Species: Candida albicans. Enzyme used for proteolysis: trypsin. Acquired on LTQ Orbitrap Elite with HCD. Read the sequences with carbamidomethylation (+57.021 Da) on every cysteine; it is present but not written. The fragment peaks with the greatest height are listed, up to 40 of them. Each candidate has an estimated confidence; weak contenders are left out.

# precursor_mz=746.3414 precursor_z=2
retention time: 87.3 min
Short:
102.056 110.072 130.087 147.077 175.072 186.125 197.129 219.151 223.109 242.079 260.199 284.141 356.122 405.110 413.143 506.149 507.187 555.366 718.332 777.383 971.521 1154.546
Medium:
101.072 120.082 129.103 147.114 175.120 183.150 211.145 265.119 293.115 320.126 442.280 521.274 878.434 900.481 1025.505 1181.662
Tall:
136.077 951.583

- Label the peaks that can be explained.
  {"y1 +K": 147.114, "y2 +I": 260.199, "y6": 777.383, "y7 +T": 878.434, "y8 +F": 1025.505, "y9 +E": 1154.546, "b2 +SS": 175.072, "y1-18": 129.103, "y1-17": 130.087, "b3-18": 320.126, "a2": 147.077, "int. CED": 405.110, "imm. E": 102.056, "imm. F": 120.082, "imm. Y": 136.077}

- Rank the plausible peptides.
  SSYEFTCEDIIK
Confidence: 99%

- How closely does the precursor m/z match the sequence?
  Error in ppm: +5.6 (calculated m/z 746.3372).